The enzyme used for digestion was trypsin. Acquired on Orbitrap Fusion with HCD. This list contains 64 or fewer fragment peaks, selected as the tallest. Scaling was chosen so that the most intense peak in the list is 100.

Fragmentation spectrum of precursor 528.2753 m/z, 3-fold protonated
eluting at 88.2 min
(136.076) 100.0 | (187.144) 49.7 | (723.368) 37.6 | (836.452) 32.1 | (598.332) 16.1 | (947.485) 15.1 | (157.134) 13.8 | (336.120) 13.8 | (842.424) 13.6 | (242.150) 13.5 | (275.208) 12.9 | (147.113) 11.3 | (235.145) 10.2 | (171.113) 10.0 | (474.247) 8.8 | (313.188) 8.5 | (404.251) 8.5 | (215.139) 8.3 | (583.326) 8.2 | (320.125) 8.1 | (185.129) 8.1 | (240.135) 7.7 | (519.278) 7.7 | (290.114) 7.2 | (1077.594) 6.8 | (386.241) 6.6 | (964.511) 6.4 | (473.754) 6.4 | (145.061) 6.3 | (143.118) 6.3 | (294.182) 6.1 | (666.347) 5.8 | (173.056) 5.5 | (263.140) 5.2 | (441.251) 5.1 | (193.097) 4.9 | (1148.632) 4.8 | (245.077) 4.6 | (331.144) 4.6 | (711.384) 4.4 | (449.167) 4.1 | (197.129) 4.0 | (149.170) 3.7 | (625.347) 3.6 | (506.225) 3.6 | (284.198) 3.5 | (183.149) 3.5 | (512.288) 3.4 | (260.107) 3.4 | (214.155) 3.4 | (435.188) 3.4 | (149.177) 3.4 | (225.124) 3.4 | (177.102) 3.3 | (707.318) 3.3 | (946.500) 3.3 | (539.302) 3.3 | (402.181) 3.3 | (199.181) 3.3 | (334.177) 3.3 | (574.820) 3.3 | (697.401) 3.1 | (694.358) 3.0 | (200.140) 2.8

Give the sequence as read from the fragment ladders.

Given a precursor m/z of 528.2753 and a charge of 3+, the neutral mass equals 1581.804 Da.

We read the y series from the C-terminus, starting from water plus a proton (19.018):
y1 147.113: +128.095 = K
y2 275.208: +128.095 = K
y3 404.251: +129.043 = E
y4 519.278: +115.027 = D
y5 666.347: +147.069 = F
y6 723.368: +57.021 = G
y7 836.452: +113.084 = L/I
y8 964.511: +128.059 = Q
y9 1077.594: +113.083 = L/I
y10 1148.632: +71.038 = A
Remaining mass between the last y ion and MH+: 434.18 = a gap, not read here

b series (read from the N-terminus; start 1.007, a proton):
b2 173.056: +172.049 = a gap that may be D + G (this step gives no order)
b3 336.120: +163.064 = Y
b4 435.188: +99.068 = V
b5 506.225: +71.037 = A

Combined: <gap 172.049>YVALQLGFDEKK. These steps give only the mass of each gap. Read L as L or I.

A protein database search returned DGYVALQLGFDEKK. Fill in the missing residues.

The gap of 172.049 is DG, calculated 172.048.
Peptide mass: 1581.804 Da (calculated).

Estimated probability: 0.99
Annotated peaks: imm(Y) at 136.08, internal-VA-CO at 143.12, a_2 at 145.06, y_1 at 147.11, internal-AL-CO at 157.13, internal-VA at 171.11, b_2 at 173.06, internal-AL at 185.13, internal-LQ-CO at 214.16, internal-YV-CO at 235.15, internal-LQ at 242.15, internal-DE at 245.08, internal-YV at 263.14, y_2 at 275.21, internal-VAL at 284.20, internal-ALQ at 313.19, internal-GFD at 320.13, internal-YVA at 334.18, b_3 at 336.12, y_3-H2O at 386.24, y_3 at 404.25, b_4 at 435.19, internal-GFDE at 449.17, y_8-H2O++ at 473.75, y_8-NH3++ at 474.25, b_5 at 506.23, y_4 at 519.28, y_9++ at 539.30, y_10++ at 574.82, y_5 at 666.35, y_6 at 723.37, y_7 at 836.45, y_8-H2O at 946.50, y_8-NH3 at 947.49, y_8 at 964.51, y_9 at 1077.59, y_10 at 1148.63